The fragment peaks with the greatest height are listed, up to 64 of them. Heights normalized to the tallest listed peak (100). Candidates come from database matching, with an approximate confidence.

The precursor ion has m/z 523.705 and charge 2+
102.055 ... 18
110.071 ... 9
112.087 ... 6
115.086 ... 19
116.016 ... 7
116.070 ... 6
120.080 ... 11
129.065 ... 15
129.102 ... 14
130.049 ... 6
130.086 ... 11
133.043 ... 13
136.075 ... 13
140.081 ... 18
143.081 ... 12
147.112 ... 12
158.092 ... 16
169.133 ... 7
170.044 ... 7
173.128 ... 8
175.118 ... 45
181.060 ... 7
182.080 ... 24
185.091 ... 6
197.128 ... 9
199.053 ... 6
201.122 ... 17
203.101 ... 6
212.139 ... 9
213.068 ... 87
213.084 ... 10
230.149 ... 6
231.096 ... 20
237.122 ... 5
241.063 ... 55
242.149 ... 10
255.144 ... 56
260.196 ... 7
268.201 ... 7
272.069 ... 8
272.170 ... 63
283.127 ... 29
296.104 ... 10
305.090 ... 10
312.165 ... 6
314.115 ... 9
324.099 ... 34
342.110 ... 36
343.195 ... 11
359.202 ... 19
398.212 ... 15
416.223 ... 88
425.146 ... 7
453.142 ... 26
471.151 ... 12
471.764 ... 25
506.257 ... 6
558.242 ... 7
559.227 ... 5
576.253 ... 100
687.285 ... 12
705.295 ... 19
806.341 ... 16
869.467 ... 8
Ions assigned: 175.118 -> y1 +R | 272.170 -> y2 +P | 359.202 -> y3 +S | 416.223 -> y4 +G | 576.253 -> y5 +C[Carbamidomethyl] | 705.295 -> y6 +E | 806.341 -> y7 +T | 241.063 -> b2 +C[Pyro-carbamidomethyl]P | 342.110 -> b3 +T | 471.151 -> b4 +E | 158.092 -> y1-NH3 | 255.144 -> y2-NH3 | 398.212 -> y4-H2O | 558.242 -> y5-H2O | 559.227 -> y5-NH3 | 687.285 -> y6-H2O | 324.099 -> b3-H2O | 453.142 -> b4-H2O | 116.016 -> a1 | 213.068 -> a2 | 314.115 -> a3 | 185.091 -> internal SP | 203.101 -> internal TE-CO | 213.084 -> internal TE-H2O | 231.096 -> internal TE | 305.090 -> internal C[Carbamidomethyl]GS | 102.055 -> E immonium | 112.087 -> R-NH3 immonium | 133.043 -> C(cam) immonium
Candidate sequences:
- C[Pyro-carbamidomethyl]PTEC[Carbamidomethyl]GSPR [75%]
Precursor neutral mass: 1045.395 Da

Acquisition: The sample originates from Brugia malayi. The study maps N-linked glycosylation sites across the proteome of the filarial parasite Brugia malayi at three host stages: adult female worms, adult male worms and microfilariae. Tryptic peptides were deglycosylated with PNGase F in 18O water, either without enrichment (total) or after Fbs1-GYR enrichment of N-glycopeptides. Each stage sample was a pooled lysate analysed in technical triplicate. Recorded for this sample: material: microfilariae; time: microfilariae; treatment: PNGase F deglycosylation in 18O water; extract: total tryptic peptides (no enrichment). The digesting enzyme was trypsin. These are HCD spectra acquired on Q Exactive.